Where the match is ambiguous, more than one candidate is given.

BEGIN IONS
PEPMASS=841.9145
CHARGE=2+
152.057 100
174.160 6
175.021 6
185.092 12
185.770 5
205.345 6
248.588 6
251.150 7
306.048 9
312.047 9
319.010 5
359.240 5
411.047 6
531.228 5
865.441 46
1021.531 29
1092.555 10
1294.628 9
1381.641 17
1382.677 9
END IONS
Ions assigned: {"b2-H2O": 185.092, "y3": 359.240, "y7": 865.441, "y9": 1021.531, "y12": 1294.628}
Possible identities:
1. TTVSSDAGVVEYDLAR: fairly confident, 90%
Elemental formula: C71H115N19O28
Theoretical neutral mass: 1681.8159 Da
Precursor mass error: -0.9 ppm
Matched intensity: 33%
Backbone bonds with an ion: 4 of 15
Neutral mass: 1681.814 Da

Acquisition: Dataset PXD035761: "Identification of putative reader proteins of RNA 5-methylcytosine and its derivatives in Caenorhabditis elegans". Sample source (organism): Caenorhabditis elegans. Proteins were subjected to digestion with trypsin. Instrument for these spectra: Q Exactive. The peak lists were processed by MaxQuant, which moves fragments of known charge to their 1+ m/z.